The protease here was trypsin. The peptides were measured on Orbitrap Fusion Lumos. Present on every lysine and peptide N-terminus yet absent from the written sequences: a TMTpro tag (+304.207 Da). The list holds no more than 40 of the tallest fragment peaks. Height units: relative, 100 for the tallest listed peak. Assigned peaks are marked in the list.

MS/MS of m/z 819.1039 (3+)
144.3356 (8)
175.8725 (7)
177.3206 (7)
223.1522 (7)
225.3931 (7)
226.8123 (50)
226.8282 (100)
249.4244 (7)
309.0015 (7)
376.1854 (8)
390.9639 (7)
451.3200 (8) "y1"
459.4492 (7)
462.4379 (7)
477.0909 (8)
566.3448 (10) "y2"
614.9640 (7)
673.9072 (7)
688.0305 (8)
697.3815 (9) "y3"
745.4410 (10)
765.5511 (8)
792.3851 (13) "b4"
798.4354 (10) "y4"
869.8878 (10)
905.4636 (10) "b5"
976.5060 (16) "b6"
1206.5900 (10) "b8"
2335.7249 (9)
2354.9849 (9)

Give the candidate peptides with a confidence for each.
DGQ(deam)WIATEPLAGLTMDK
Confidence: high, 90%